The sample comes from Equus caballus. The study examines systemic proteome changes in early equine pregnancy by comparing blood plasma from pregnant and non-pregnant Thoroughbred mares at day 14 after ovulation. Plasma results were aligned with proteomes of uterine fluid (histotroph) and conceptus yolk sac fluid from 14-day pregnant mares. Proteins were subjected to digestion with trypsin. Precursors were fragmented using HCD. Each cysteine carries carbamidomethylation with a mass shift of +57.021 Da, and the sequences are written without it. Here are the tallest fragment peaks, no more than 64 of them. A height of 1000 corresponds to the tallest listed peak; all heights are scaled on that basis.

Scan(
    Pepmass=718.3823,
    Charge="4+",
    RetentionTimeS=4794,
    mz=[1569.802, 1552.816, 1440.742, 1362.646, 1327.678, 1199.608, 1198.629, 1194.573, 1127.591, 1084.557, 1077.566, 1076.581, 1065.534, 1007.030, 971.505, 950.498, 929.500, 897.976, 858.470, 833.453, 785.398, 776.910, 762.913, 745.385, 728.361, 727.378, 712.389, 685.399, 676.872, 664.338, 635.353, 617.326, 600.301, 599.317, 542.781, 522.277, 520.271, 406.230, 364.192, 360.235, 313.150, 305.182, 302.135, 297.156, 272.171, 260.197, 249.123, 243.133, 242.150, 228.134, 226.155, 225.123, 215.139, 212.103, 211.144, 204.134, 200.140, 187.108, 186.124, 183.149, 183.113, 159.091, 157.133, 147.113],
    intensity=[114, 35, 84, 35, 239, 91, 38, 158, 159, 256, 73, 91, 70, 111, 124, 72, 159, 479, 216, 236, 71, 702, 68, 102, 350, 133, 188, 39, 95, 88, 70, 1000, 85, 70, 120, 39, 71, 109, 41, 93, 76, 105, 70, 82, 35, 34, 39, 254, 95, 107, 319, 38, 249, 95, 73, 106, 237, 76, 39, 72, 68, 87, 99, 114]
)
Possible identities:
1. PKPINVRVTTMDAELEFAIQPNTTGK, probability 99%
Modifications: none
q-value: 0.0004
Observed mass: 2869.500 Da
Stretches of unproven order: P1-K2, P3-D12
Peaks accounted for: 147.11 y1; 183.15 int(PI-CO); 186.12 y2-H2O; 187.11 y2-NH3; 200.14 int(IN-CO); 204.13 y2; 211.14 int(PI); 212.10 int(PN); 215.14 int(EL-CO); 225.12 int(EL-H2O); 226.16 b2; 228.13 int(IN); 242.15 int(IQ); 243.13 int(EL); 305.18 y3; 313.15 int(PNT); 364.19 y7-H2O^2+; 406.23 y4; 520.27 y5; 599.32 y6-H2O; 600.30 y6-NH3; 617.33 y6; 676.87 b12^2+; 712.39 b13^2+; 727.38 y7-H2O; 728.36 y7-NH3; 745.39 y7; 776.91 b14^2+; 833.45 b15^2+; 858.47 y8; 897.98 b16^2+; 929.50 y9; 971.51 b17^2+; 1007.03 b18^2+; 1076.58 y10; 1127.59 b20^2+; 1552.82 b14